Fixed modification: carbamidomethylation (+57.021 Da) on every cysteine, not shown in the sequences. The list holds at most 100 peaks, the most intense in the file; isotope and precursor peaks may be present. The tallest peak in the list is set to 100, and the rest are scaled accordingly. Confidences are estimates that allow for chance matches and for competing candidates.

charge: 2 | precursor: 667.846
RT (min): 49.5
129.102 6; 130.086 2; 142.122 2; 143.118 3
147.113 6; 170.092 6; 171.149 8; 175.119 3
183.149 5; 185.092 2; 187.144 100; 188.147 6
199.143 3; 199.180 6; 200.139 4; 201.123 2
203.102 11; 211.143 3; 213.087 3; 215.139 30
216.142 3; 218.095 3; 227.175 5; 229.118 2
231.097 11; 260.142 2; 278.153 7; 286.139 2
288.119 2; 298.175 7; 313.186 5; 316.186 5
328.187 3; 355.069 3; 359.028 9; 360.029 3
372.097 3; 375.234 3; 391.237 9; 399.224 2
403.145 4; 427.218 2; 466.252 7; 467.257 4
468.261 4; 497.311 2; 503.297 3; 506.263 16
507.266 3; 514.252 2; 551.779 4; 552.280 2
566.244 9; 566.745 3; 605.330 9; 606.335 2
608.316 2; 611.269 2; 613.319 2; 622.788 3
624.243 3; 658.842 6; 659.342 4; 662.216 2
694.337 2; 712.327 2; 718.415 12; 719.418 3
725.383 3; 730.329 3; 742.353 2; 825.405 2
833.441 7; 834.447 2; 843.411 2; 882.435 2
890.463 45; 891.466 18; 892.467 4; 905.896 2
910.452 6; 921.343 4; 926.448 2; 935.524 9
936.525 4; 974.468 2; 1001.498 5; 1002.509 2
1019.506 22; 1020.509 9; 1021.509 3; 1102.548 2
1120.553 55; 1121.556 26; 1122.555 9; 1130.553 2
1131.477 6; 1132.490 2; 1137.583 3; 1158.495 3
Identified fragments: 147.113 -> y1; 278.153 -> y2; 391.237 -> y3; 506.263 -> y4; 605.330 -> y5; 718.415 -> y6; 833.441 -> y7; 890.463 -> y8; 1019.506 -> y9; 1120.553 -> y10; 215.139 -> b2; 316.186 -> b3; 129.102 -> y1-18; 130.086 -> y1-17; 260.142 -> y2-18; 1001.498 -> y9-18; 1102.548 -> y10-18; 551.779 -> y10-18(2+); 608.316 -> y11-18(2+); 298.175 -> b3-18; 427.218 -> b4-18; 926.448 -> b9-18; 187.144 -> a2; 658.842 -> p-18(2+); 201.123 -> DL-28 internal; 203.102 -> TE-28 internal; 213.087 -> TE-18 internal; 229.118 -> DL internal; 231.097 -> TE internal; 286.139 -> GDL internal; 288.119 -> TEG internal; 328.187 -> DLV internal; 403.145 -> TEGD internal; 188.147 -> a2 13C; 216.142 -> b2 13C; 507.266 -> y4 13C; 552.280 -> y10-18(2+) 13C; 606.335 -> y5 13C; 659.342 -> p-18(2+) 13C; 719.418 -> y6 13C; 834.447 -> y7 13C; 891.466 -> y8 13C; 892.467 -> y8 13C2; 1002.509 -> y9-18 13C; 1020.509 -> y9 13C; 1021.509 -> y9 13C2; 1121.556 -> y10 13C; 1122.555 -> y10 13C2
Proposed sequence: TLTEGDLVDLMK
How sure: very strong, 99%
Mods: none; Explained intensity: 72%; Cleavages seen: 10 of 11; Source protein: Carbonyl reductase [NADPH] 3 (CBR3, O75828); Stretches of unproven order: T1-L2

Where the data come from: This sample is of Homo sapiens origin. Fragmentation was done with HCD.